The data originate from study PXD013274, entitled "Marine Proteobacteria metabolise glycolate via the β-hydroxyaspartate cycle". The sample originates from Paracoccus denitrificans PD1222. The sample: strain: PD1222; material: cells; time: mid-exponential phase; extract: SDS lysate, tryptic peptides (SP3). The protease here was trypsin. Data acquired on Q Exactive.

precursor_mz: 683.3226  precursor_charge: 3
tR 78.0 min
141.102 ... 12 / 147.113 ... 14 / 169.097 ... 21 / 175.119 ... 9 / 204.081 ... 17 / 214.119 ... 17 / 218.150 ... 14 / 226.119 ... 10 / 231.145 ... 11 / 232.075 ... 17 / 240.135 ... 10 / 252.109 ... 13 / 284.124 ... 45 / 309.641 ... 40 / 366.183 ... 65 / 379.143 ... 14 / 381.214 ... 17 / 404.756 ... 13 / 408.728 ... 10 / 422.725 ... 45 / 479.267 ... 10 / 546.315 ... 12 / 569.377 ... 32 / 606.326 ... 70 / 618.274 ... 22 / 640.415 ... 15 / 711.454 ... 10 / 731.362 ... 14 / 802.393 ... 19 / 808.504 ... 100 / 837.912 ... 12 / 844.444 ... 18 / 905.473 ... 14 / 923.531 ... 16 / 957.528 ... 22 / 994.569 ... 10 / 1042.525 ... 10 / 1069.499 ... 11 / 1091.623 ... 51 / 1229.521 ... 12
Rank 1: GGVC(cam)AFVDAEHALDPQYAK
Est. probability: 0.99
Also possible: none in contention
Matched intensity: 23%; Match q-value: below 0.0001; Protein match: Protein RecA (recA, P95469); Precursor neutral mass: 2046.946 Da; Residues the ladder does not order: G1-V3, F6-E10, A12-D14, P15-Q16
Labelled peaks:
147.113,y1
218.150,y2
381.214,y3
606.326,y5
905.473,y8
1042.525,y9
802.393,y14²⁺
837.912,y15²⁺
214.119,b3
379.143,internal-C(cam)AF
Another precursor seems to contribute: NHGATHLLLPADPAAPALLR, 3+, precursor 683.38. Ions: y1 175.119, b2 252.109, y5 569.377, b6 618.274, y6 640.415, y7 711.454, b7 731.362, y8 808.504, b8 844.444, y9 923.531, b9 957.528, y10 994.569, y11 1091.623